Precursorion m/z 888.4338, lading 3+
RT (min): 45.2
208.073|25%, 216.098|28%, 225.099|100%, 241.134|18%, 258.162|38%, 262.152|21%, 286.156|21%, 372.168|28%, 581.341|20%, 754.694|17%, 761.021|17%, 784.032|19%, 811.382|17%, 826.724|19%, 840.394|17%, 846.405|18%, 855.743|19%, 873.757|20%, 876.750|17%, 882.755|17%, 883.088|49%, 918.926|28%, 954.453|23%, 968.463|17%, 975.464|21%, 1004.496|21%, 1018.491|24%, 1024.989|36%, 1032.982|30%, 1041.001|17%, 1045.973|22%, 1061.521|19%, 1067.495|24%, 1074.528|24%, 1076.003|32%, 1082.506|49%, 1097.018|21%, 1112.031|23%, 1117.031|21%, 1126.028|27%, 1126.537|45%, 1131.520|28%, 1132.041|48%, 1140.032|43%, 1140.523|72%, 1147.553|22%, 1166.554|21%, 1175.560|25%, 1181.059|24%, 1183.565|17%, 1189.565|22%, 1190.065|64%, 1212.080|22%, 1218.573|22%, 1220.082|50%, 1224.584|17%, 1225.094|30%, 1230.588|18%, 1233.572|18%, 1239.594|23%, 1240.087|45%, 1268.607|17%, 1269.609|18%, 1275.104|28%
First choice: no peptide assigned
Measured neutral mass: 2662.280 Da

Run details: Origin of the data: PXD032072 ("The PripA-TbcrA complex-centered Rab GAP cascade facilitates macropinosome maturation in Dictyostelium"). Sample organism: Dictyostelium discoideum. The study identifies the PripA-TbcrA complex acting as a Rab GAP cascade during macropinosome maturation in Dictyostelium. Proteins bound to PripA-GFP were pulled down with anti-GFP beads, separated by SDS-PAGE, and each lane was cut into three slices for LC-MS/MS. Proteolytic enzyme: trypsin. Data were collected with HCD fragmentation on Q Exactive.